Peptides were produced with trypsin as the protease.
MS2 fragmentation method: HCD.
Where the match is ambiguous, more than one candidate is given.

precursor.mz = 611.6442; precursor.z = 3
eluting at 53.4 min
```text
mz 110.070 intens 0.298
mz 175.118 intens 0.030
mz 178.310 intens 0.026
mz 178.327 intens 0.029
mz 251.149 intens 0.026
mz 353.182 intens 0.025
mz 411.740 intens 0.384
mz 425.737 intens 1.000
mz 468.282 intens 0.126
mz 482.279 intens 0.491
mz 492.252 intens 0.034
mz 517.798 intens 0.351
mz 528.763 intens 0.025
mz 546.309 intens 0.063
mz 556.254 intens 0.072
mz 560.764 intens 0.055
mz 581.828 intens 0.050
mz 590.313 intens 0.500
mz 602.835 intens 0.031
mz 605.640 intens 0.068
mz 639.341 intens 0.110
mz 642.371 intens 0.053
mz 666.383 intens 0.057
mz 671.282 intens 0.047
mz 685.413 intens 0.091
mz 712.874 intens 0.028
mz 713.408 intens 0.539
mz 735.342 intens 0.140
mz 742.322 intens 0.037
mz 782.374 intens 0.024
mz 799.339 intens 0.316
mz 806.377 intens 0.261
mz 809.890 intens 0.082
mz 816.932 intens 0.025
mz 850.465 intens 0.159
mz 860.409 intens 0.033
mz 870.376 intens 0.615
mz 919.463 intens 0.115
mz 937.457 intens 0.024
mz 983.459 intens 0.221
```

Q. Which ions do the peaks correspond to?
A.
425.74,b8^2+
870.38,y8
713.41,b7
590.31,parent-CH4SO^3+
482.28,b9^2+
517.80,b10^2+
799.34,y7
110.07,imm. H
806.38,y8-CH4SO
983.46,y9
850.47,b8
735.34,y7-CH4SO
919.46,y9-CH4SO
639.34,b13^2+
685.41,a7
556.25,y4
605.64,parent-H2O^3+
546.31,b11^2+
560.76,y10^2+
642.37,b6
581.83,b12^2+
671.28,y5
742.32,y6
492.25,y4-CH4SO
175.12,y1
712.87,b14^2+
251.15,int HL
528.76,y10-CH4SO^2+
782.37,y15^2+

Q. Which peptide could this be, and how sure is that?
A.
1) IRAPGFAHLAGADFM(+15.99)SR, secure, 99%

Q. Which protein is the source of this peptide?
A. RHTO0S03e03004g1_1 (RHTO0S_03e03004g, A0A061ARV0, Rhodotorula toruloides), residues 438 to 454; the same sequence is also encoded elsewhere (other genes: 1).

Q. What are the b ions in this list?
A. b6, b7, b8, b9, b10, b11, b12, b13 and b14.